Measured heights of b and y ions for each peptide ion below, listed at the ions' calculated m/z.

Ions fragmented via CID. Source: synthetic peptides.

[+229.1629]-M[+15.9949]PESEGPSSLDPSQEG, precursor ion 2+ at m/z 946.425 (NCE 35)
333.140 ... 2 (y3)
377.206 ... 13 (b1)
420.173 ... 2 (y4)
517.225 ... 70 (y5)
603.301 ... 13 (b3)
632.252 ... 51 (y6)
690.333 ... 9 (b4)
745.336 ... 10 (y7)
819.376 ... 41 (b5)
832.368 ... 15 (y8)
876.397 ... 19 (b6)
919.400 ... 6 (y9)
973.450 ... 1 (b7)
1016.453 ... 13 (y10)
1060.482 ... 21 (b8)
1073.475 ... 29 (y11)
1147.514 ... 11 (b9)
1202.517 ... 5 (y12)
1260.598 ... 73 (b10)
1289.549 ... 9 (y13)
1375.625 ... 100 (b11)
1472.678 ... 1 (b12)
1515.645 ... 11 (y15)
1559.710 ... 3 (b13)

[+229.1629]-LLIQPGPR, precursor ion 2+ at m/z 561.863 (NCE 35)
175.119 ... 3 (y1)
272.172 ... 2 (y2)
329.193 ... 2 (y3)
343.254 ... 49 (b1)
426.246 ... 35 (y4)
456.338 ... 44 (b2)
554.305 ... 9 (y5)
569.422 ... 28 (b3)
667.389 ... 35 (y6)
697.481 ... 100 (b4)
780.473 ... 69 (y7)
851.555 ... 17 (b6)
948.608 ... 5 (b7)

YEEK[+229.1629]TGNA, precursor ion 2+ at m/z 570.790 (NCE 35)
204.098 ... 11 (y2)
261.119 ... 14 (y3)
293.113 ... 33 (b2)
360.216 ... 7 (y5++)
362.167 ... 28 (y4)
390.210 ... 7 (b4++)
422.156 ... 14 (b3)
424.737 ... 32 (y6++)
440.734 ... 23 (b5++)
469.245 ... 33 (b6++)
489.259 ... 32 (y7++)
526.267 ... 100 (b7++)
719.425 ... 19 (y5)
779.414 ... 53 (b4)
848.468 ... 49 (y6)
880.461 ... 30 (b5)
937.483 ... 40 (b6)

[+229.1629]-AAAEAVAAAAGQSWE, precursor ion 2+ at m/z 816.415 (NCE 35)
301.207 ... 2 (b1)
334.140 ... 6 (y2)
372.244 ... 4 (b2)
421.172 ... 8 (y3)
443.282 ... 6 (b3)
549.230 ... 3 (y4)
572.324 ... 8 (b4)
606.252 ... 34 (y5)
643.361 ... 13 (b5)
677.289 ... 48 (y6)
742.430 ... 100 (b6)
748.326 ... 43 (y7)
884.504 ... 52 (b8)
890.400 ... 30 (y9)
955.541 ... 68 (b9)
989.469 ... 6 (y10)
1026.578 ... 55 (b10)
1060.506 ... 3 (y11)
1083.600 ... 7 (b11)
1189.548 ... 2 (y12)
1211.658 ... 19 (b12)
1260.585 ... 2 (y13)
1298.690 ... 9 (b13)
1331.623 ... 3 (y14)

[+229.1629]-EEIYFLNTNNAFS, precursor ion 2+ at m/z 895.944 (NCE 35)
488.255 ... 11 (b2)
601.339 ... 32 (b3)
653.289 ... 11 (y6)
764.403 ... 68 (b4)
767.332 ... 42 (y7)
880.416 ... 21 (y8)
911.471 ... 42 (b5)
1024.555 ... 100 (b6)
1027.484 ... 26 (y9)
1138.598 ... 32 (b7)
1190.548 ... 16 (y10)
1239.646 ... 11 (b8)
1353.689 ... 11 (b9)
1538.769 ... 5 (b11)

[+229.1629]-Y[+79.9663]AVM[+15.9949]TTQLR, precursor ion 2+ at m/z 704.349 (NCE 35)
259.158 ... 1 (y4++)
288.203 ... 37 (y2)
383.200 ... 1 (y6++)
416.262 ... 34 (y3)
432.734 ... 2 (y7++)
473.200 ... 45 (b1)
517.309 ... 64 (y4)
544.237 ... 32 (b2)
618.357 ... 76 (y5)
643.305 ... 100 (b3)
765.392 ... 24 (y6)
790.341 ... 56 (b4)
864.461 ... 14 (y7)
891.388 ... 17 (b5)
935.498 ... 28 (y8)
992.436 ... 4 (b6)
1120.495 ... 34 (b7)
1233.579 ... 41 (b8)

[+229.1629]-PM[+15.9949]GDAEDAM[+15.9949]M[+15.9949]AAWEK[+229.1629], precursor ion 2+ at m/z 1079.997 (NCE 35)
376.276 ... 25 (y1)
505.318 ... 12 (y2)
646.307 ... 50 (b4)
691.398 ... 25 (y3)
762.435 ... 12 (y4)
846.386 ... 12 (b6)
961.413 ... 100 (b7)
1032.451 ... 12 (b8)
1198.580 ... 50 (y8)
1513.686 ... 25 (y11)
1783.718 ... 12 (b14)

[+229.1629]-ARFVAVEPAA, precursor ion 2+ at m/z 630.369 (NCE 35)
258.145 ... 16 (y3)
301.207 ... 2 (b1)
387.187 ... 5 (y4)
387.745 ... 3 (b5++)
437.279 ... 9 (b6++)
457.308 ... 2 (b2)
480.269 ... 1 (y9++)
486.256 ... 1 (y5)
501.800 ... 100 (b7++)
550.327 ... 36 (b8++)
557.293 ... 4 (y6)
585.845 ... 71 (b9++)
604.377 ... 3 (b3)
703.445 ... 4 (b4)
774.482 ... 6 (b5)
873.551 ... 21 (b6)
959.531 ... 2 (y9)
1002.593 ... 62 (b7)

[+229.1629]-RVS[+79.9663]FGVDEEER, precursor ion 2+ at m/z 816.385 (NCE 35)
304.162 ... 14 (y2)
386.271 ... 9 (b1)
388.675 ... 3 (y6++)
417.185 ... 2 (y7++)
428.718 ... 4 (b5++)
433.204 ... 11 (y3)
485.340 ... 7 (b2)
535.765 ... 1 (b7++)
562.247 ... 51 (y4)
574.219 ... 19 (y9++)
600.287 ... 2 (b8++)
652.338 ... 2 (b3)
677.274 ... 7 (y5)
729.329 ... 12 (b10++)
776.342 ... 100 (y6)
799.406 ... 12 (b4)
833.364 ... 10 (y7)
856.428 ... 5 (b5)
955.496 ... 4 (b6)
980.432 ... 19 (y8)
1070.523 ... 39 (b7)
1147.430 ... 7 (y9)
1199.566 ... 5 (b8)
1246.499 ... 2 (y10)
1328.609 ... 6 (b9)
1457.651 ... 5 (b10)